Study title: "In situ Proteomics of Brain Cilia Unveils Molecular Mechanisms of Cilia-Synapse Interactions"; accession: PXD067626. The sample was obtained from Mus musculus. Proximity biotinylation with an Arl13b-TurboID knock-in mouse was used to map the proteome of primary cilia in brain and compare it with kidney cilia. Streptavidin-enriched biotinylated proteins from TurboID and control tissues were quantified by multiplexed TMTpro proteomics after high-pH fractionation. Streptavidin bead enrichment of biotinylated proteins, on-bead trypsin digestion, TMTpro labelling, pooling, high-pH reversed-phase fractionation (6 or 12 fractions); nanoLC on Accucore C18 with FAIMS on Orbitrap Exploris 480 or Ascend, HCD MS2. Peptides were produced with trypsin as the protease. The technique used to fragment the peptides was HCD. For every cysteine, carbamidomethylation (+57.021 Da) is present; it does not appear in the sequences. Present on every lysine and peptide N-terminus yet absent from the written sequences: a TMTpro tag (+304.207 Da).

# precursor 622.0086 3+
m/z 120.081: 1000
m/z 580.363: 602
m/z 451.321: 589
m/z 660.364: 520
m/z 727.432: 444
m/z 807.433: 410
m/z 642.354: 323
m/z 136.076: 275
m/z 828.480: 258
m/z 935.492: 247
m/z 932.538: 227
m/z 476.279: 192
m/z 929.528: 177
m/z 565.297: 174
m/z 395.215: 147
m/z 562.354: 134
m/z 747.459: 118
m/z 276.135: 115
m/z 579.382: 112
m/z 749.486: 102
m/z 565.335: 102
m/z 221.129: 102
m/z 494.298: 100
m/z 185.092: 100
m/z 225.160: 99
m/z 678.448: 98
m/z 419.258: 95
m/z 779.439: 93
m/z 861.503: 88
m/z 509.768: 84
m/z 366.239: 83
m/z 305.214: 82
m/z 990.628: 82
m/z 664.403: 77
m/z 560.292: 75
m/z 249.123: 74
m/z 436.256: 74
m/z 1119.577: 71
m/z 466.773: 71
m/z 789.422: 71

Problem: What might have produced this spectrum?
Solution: NGPSFQTTFEK [almost certain, 99%]

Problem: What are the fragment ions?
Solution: 451.321 is y1 +K, 580.363 is y2 +E, 727.432 is y3 +F, 828.480 is y4 +T, 929.528 is y5 +T, 419.258 is b1 +N, 476.279 is b2 +G, 660.364 is b4 +PS, 807.433 is b5 +F, 935.492 is b6 +Q, 562.354 is y2-H2O, 642.354 is b4-H2O, 789.422 is b5-H2O, 1119.577 is b8-H2O, 779.439 is a5, 185.092 is internal PS, 221.129 is internal TF-CO, 249.123 is internal TF, 276.135 is internal FQ, 120.081 is Imm-F, 305.214 is whole tag

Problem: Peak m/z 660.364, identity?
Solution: Ion: b4. m/z: 660.364. Corresponds to the first 4 residues (NGPS), charge 1+.

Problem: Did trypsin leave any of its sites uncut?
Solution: Missed sites: 0.